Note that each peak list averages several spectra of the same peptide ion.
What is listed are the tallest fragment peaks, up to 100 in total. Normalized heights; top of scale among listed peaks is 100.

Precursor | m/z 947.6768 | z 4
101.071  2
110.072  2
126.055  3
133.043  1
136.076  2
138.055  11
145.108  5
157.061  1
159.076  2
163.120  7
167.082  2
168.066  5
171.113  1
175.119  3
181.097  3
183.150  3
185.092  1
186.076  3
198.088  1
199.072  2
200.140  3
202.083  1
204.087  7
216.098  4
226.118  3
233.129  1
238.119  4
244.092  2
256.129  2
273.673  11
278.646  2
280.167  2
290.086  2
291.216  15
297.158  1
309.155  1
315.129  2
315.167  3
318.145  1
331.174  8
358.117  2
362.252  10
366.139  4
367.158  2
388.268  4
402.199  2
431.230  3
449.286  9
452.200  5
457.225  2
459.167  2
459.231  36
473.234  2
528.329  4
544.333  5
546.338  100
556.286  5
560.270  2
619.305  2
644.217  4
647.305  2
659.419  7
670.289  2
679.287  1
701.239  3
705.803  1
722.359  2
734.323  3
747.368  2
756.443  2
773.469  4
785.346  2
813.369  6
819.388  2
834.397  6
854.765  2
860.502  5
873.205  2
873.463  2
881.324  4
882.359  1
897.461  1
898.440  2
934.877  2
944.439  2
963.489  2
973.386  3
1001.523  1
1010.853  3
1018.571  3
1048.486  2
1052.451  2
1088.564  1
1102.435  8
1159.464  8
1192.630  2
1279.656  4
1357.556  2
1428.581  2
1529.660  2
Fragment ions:
- y1, 291.216
- y2, 362.252
- y3, 449.286
- y4, 546.338
- y4^2, 273.673
- y5, 659.419
- y6, 773.469
- y7, 860.502
- y9, 1018.571
- y11, 1192.630
- y12, 1279.656
- b2, 331.174
- b3, 459.231
- b4, 556.286
- b6, 813.369
- b7, 973.386
- b8, 1102.435
- b9, 1159.464
- b11, 1357.556
- b12, 1428.581
- b13, 1529.660
- y4-H2O, 528.329
- y6-NH3, 756.443
- y9-NH3, 1001.523
- y10-NH3, 1088.564
- a3, 431.230
- SA internal, 159.076
- PS-H2O internal, 167.082
- PS internal, 185.092
- SQ-H2O internal, 198.088
- SN internal, 202.083
- SQ internal, 216.098
- QP internal, 226.118
- GPT-H2O internal, 238.119
- DQ internal, 244.092
- GPT internal, 256.129
- SQV-H2O internal, 297.158
- SQV internal, 315.167
- SQVS internal, 402.199
- PPC(cam)C(cam)E internal, 644.217
- PPC(cam)C(cam)EG internal, 701.239
- imm. Q, 101.071
- imm. C(cam), 133.043
- intact tag, 145.108
Possible peptides:
#1 (itraq4)-ADQPPC(cam)C(cam)EGPTATC(cam)QS(ph)PISQVSSSASSNIPSAK(itraq4) - 75%
#2 (itraq4)-ADQPPC(cam)C(cam)EGPTATC(cam)QSPIS(ph)QVSSSASSNIPSAK(itraq4) - 15%
From protein: Interferon-activable protein 205-A (Ifi205a, Q8CGE8)
Position in protein: 154-186

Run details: Species sampled: Mus musculus. The peptide ions were fragmented by HCD.